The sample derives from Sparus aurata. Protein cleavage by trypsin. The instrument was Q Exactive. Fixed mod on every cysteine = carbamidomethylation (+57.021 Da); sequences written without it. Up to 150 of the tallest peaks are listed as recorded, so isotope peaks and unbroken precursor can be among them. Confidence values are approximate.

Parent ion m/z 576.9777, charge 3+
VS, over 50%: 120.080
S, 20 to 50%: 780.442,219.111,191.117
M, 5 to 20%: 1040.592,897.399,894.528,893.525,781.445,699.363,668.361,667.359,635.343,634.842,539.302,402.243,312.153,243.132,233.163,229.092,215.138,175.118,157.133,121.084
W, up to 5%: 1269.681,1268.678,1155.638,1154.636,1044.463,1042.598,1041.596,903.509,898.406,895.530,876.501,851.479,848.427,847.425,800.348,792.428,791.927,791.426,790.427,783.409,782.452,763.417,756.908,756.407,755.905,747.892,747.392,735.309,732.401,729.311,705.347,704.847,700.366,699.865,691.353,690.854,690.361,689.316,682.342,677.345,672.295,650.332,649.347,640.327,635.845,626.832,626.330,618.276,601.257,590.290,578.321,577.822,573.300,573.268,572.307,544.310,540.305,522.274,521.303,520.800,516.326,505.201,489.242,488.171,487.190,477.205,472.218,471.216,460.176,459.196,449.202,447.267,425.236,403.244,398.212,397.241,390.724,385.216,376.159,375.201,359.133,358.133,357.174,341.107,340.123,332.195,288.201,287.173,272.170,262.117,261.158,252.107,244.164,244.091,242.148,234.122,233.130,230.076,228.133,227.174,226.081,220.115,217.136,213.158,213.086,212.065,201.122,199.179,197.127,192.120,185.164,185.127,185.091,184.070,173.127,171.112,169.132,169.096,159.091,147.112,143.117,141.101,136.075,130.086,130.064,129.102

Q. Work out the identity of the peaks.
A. 120.08 = Imm-F, 121.08 = Imm-F iso1, 157.13 = internal AL-CO, 175.12 = y1, 185.13 = internal AL, 191.12 = a2, 192.12 = a2 iso1, 199.18 = internal LL-CO, 215.14 = internal LE-CO, 219.11 = b2, 220.12 = b2 iso1, 226.08 = internal EN-H2O, 227.17 = internal LL, 228.13 = internal NI, 229.09 = internal NN, 233.16 = internal FL-CO, 234.12 = internal NF-CO, 242.15 = internal LQ, 243.13 = internal LE, 244.09 = internal EN, 252.11 = internal HN, 261.16 = internal FL, 262.12 = internal NF, 288.20 = y2, 332.20 = b3, 340.12 = internal ENN-H2O, 357.17 = internal LEN, 358.13 = internal ENN, 375.20 = internal NFL, 376.16 = internal NNF, 385.22 = y3-NH3, 390.72 = y6++, 402.24 = y3, 403.24 = y3 iso1, 447.27 = y7++, 471.22 = internal LENN, 489.24 = internal NNFL, 505.20 = internal ENNF, 520.80 = y8++, 521.30 = y8++ iso1, 522.27 = y4-NH3, 539.30 = y4, 540.31 = y4 iso1, 626.33 = y10-NH3++, 626.83 = y10-NH3++ iso1, 634.84 = y10++, 635.34 = y10++ iso1, 635.85 = y10++ iso2, 650.33 = y5-NH3, 667.36 = y5, 668.36 = y5 iso1, 672.30 = b6-NH3, 689.32 = b6, 690.36 = y11-H2O++, 690.85 = y11-NH3++, 691.35 = y11-NH3++ iso1, 699.36 = y11++, 699.87 = y11++ iso1, 700.37 = y11++ iso2, 747.39 = y12-NH3++, 747.89 = y12-NH3++ iso1, 755.91 = y12++, 756.41 = y12++ iso1, 756.91 = y12++ iso2, 763.42 = y6-NH3, 780.44 = y6, 781.45 = y6 iso1, 782.45 = y6 iso2, 791.43 = y13++, 791.93 = y13++ iso1, 792.43 = y13++ iso2, 876.50 = y7-NH3, 893.53 = y7, 894.53 = y7 iso1, 895.53 = y7 iso2, 1040.59 = y8, 1041.60 = y8 iso1, 1042.60 = y8 iso2, 1154.64 = y9, 1155.64 = y9 iso1, 1268.68 = y10, 1269.68 = y10 iso1

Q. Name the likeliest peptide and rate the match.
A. FALENNFLLQHNIR
Chance of being right: 0.99

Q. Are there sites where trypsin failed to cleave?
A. No.